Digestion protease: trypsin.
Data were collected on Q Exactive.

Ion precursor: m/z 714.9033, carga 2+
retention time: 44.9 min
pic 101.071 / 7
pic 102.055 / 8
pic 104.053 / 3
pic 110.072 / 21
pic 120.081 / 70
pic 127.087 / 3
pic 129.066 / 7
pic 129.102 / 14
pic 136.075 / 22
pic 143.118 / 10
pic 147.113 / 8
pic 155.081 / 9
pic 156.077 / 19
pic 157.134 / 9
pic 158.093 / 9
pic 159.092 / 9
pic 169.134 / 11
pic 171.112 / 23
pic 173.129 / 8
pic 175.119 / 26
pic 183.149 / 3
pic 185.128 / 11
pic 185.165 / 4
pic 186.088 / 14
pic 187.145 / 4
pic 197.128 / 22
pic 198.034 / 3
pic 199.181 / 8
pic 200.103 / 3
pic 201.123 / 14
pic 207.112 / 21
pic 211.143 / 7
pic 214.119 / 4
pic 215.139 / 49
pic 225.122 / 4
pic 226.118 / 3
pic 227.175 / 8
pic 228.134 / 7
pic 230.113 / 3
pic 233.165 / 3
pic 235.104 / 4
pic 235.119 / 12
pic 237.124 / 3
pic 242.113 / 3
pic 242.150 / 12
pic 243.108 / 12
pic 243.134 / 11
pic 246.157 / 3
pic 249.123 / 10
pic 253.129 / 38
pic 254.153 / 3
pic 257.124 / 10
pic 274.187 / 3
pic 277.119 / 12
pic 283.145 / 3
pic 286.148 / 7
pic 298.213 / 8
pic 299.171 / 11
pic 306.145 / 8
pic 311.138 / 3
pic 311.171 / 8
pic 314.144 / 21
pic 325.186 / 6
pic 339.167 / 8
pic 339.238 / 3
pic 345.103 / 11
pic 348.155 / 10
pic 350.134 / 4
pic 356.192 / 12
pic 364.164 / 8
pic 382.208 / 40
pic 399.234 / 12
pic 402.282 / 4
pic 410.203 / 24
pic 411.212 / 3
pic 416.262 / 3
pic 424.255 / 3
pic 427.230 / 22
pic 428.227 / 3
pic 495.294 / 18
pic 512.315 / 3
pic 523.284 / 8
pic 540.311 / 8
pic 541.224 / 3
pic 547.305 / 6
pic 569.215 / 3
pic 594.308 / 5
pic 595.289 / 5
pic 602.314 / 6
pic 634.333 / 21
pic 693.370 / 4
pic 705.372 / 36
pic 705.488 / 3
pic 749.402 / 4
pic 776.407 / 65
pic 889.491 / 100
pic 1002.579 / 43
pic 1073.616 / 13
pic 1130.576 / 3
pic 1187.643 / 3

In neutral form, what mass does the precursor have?
Subtract 1.00728 from the m/z and multiply the result by 2: 1427.792 Da.

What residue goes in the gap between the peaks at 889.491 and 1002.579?
The match is leucine or isoleucine (L/I): gap 113.088, residue mass 113.084.

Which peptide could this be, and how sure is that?
LGANALLAASMAVAR
Estimated confidence: 0.99

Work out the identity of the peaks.
175.119: y1
246.157: y2
416.262: y4
547.305: y5
634.333: y6
705.372: y7
776.407: y8
889.491: y9
1002.579: y10
1073.616: y11
1187.643: y12
171.112: b2
242.150: b3
356.192: b4
427.230: b5
540.311: b6
158.093: y1-NH3
399.234: y4-NH3
339.167: b4-NH3
410.203: b5-NH3
523.284: b6-NH3
143.118: a2
230.113: internal AAS
243.108: internal GAN
257.124: internal ANA
298.213: internal ALL
299.171: internal NAL
314.144: internal GANA
104.053: immonium M

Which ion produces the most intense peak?
The ion y9 gives the peak at m/z 889.491; it corresponds to the last 9 residues (LAASMAVAR), charge 1+.

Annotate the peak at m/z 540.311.
The ion b6 gives the peak at m/z 540.311; it corresponds to the first 6 residues (LGANAL), charge 1+.

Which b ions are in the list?
b2, b3, b4, b5 and b6.